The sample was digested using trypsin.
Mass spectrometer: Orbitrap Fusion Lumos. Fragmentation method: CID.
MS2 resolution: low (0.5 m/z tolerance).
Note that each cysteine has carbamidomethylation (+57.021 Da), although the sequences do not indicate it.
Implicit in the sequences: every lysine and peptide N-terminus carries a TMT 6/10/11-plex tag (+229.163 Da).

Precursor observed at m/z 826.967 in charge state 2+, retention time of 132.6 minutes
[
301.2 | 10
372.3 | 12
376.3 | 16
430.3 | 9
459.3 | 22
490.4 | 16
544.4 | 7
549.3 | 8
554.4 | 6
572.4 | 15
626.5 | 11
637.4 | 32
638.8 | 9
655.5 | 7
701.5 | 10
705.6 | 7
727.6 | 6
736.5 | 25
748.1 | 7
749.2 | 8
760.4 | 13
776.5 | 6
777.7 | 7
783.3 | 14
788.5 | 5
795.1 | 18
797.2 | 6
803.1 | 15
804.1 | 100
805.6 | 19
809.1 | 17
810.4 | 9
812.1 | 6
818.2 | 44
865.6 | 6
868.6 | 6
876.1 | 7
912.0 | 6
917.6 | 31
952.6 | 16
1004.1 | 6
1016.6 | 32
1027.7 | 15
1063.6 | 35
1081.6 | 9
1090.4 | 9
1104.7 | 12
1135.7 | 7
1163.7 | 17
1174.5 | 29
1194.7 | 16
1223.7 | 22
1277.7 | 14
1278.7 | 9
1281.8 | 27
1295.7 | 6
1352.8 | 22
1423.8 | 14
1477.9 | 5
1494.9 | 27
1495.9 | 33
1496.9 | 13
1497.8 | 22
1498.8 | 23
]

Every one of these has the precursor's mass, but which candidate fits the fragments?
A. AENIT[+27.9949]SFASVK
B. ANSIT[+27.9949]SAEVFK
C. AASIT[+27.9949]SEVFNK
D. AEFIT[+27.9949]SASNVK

Option C. Per candidate, the matched b and y ions number 7 for A, 4 for B, 20 for C and 6 for D.

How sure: high
Alternative assignments: AASITS[+27.9949]EVFNK - very low
Peak labels (first sequence): 376.3 (y1), 490.4 (y2), 637.4 (y3), 736.5 (y4), 865.6 (y5), 952.6 (y6), 1081.6 (y7), 1194.7 (y8), 1281.8 (y9), 1352.8 (y10), 301.2 (b1), 372.3 (b2), 459.3 (b3), 572.4 (b4), 701.5 (b5), 788.5 (b6), 917.6 (b7), 1016.6 (b8), 1163.7 (b9), 1277.7 (b10), 1063.6 (y7-H2O), 554.4 (b4-H2O), 544.4 (a4), 1135.7 (a9), 818.2 (parent-H2O²⁺), 1278.7 (b10 M+1)